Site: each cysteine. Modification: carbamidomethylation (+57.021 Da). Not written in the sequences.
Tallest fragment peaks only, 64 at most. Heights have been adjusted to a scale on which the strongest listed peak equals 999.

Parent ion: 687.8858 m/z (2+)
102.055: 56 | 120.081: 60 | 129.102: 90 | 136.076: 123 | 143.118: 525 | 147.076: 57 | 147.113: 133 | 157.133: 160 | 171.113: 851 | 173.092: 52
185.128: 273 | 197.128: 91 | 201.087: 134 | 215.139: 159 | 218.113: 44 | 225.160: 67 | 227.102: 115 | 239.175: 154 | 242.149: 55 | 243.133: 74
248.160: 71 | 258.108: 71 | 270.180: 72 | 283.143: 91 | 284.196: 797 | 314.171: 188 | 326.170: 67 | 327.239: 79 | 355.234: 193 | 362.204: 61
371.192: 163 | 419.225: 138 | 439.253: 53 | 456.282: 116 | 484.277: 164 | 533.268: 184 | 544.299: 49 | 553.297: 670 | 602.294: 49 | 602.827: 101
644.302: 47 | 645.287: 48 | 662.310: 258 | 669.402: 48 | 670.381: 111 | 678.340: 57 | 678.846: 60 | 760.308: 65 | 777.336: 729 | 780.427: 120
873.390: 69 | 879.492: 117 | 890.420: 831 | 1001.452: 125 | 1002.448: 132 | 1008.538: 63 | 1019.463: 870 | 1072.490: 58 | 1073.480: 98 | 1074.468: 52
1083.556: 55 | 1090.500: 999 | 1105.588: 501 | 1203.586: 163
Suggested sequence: VAVPEVGEVYKGK
Confidence in the match: confident
Lower-ranked matches: none found
Mods: none | Molecular formula: C63H103N15O19 | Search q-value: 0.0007 | Measured neutral mass: 1373.757 Da | Residues whose order the peaks leave open: V1-A2, E8-G12
What each peak is:
ion	m/z
y1	147.11
y6^2	362.20
y7	780.43
y8	879.49
y9	1008.54
y10	1105.59
y10^2	553.30
y11^2	602.83
b2	171.11
b3	270.18
y1-18	129.10
a2	143.12
int VPE	326.17
immonium E	102.06
immonium Y	136.08

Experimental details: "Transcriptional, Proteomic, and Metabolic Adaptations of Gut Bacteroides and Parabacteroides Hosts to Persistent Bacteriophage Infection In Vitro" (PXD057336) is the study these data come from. Proteins were subjected to digestion with trypsin. Acquisition: HCD on Orbitrap Exploris 480.